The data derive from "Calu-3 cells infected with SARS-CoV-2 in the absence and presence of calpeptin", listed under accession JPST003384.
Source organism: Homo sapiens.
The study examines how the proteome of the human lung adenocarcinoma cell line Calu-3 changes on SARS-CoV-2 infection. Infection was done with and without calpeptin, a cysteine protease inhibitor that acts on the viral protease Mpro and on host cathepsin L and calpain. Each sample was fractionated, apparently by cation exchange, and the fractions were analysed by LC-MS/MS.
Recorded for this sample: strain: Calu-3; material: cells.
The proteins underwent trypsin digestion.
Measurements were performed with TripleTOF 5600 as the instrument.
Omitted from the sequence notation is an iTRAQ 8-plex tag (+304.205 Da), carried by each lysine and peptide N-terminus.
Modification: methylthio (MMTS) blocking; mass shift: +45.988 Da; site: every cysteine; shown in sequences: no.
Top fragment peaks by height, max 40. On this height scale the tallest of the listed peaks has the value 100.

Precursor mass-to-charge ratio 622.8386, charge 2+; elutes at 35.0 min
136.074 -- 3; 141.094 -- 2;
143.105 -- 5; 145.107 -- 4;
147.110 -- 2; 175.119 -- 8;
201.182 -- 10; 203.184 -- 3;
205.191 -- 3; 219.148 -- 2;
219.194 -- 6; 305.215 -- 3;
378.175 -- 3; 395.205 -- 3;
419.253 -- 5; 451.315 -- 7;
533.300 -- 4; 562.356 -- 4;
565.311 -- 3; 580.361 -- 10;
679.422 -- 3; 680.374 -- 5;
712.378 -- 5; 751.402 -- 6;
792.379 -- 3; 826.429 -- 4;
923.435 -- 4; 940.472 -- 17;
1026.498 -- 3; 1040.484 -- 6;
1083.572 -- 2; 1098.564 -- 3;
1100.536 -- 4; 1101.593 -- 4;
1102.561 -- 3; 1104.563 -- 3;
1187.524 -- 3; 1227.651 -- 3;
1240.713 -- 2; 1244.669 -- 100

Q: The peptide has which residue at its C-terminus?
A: R (arginine).

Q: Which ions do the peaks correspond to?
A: [(1244.669, "parent"), (175.119, "y1"), (751.402, "b4"), (419.253, "b1"), (712.378, "y6"), (680.374, "b3"), (826.429, "y7"), (533.300, "b2"), (565.311, "y5"), (305.215, "intact tag"), (395.205, "y3"), (378.175, "y3-NH3"), (136.074, "imm Y")]

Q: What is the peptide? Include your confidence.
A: NNFAVGYR
Estimated probability: 99%

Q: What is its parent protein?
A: Non-selective voltage-gated ion channel VDAC2 (VDAC2, P45880), residues 178 to 185.

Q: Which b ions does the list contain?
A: b1, b2, b3 and b4.

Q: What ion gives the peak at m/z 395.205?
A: Peak m/z 395.205 -> y3: the last 3 residues (GYR), charge 1+.

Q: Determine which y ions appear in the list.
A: y1, y3, y5, y6 and y7.